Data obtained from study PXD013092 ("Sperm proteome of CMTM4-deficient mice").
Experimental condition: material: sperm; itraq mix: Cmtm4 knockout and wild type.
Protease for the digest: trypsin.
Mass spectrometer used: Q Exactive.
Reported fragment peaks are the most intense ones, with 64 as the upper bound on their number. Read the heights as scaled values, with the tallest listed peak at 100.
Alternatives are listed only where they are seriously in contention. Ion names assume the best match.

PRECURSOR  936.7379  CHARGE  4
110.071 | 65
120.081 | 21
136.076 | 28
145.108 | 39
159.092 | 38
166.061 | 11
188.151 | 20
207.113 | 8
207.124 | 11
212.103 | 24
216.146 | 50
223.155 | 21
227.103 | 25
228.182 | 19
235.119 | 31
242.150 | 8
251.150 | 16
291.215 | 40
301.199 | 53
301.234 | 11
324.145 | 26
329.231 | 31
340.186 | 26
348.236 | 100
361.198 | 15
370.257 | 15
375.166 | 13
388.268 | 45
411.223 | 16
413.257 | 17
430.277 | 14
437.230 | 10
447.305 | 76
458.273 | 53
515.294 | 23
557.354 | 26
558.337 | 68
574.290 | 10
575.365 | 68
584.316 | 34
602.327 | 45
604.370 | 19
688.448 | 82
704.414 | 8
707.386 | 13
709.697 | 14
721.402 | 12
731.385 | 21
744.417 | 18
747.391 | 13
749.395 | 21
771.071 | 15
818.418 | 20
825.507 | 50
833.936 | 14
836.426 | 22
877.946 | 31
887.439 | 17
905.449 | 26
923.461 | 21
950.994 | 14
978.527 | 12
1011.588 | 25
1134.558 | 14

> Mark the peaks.
y1 +K(itraq4) at 291.215 | y2 +G at 348.236 | y3 +V at 447.305 | y4 +Q at 575.365 | y5 +I at 688.448 | y6 +H at 825.507 | y6++ at 413.257 | y7 +W at 1011.588 | b1 +(itraq4)-A at 216.146 | b2 +L at 329.231 | b3 +E at 458.273 | b4 +G at 515.294 | b5 +S at 602.327 | b6 +F at 749.395 | b7 +S at 836.426 | b8 +S at 923.461 | b10 +PN at 1134.558 | b13++ +YPK(itraq4) at 833.936 | b15++ +PH at 950.994 | b17+++ +PE at 709.697 | b18+++ +L at 747.391 | b19+++ +A at 771.071 | y4-H2O at 557.354 | y4-NH3 at 558.337 | b5-H2O at 584.316 | b6-H2O at 731.385 | b7-H2O at 818.418 | b8-H2O at 905.449 | a1 at 188.151 | a2 at 301.234 | a3 at 430.277 | a6 at 721.402 | internal PH-CO at 207.124 | internal PN at 212.103 | internal HI-CO at 223.155 | internal PE at 227.103 | internal PH at 235.119 | internal IQ at 242.150 | internal HI at 251.150 | internal WH at 324.145 | internal PEL at 340.186 | internal PK(itraq4) at 370.257 | internal PNY at 375.166 | internal PELA at 411.223 | internal WHI at 437.230 | internal PELAY at 574.290 | internal PK(itraq4)PH at 604.370 | internal PNYPK(itraq4) at 744.417 | immonium H at 110.071 | immonium F at 120.081 | immonium Y at 136.076 | immonium W at 159.092 | cleaved tag at 145.108

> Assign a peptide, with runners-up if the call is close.
(itraq4)-ALEGSFSSPNYPK(itraq4)PHPELAYC(cam)VWHIQVGK(itraq4)
Probability: 0.99

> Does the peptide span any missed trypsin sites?
No missed sites.

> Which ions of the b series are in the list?
b1, b2, b3, b4, b5, b6, b7, b8, b10, b13, b15, b17, b18 and b19.

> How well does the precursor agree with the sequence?
A theoretical m/z of 936.7397 puts the error at -1.9 ppm.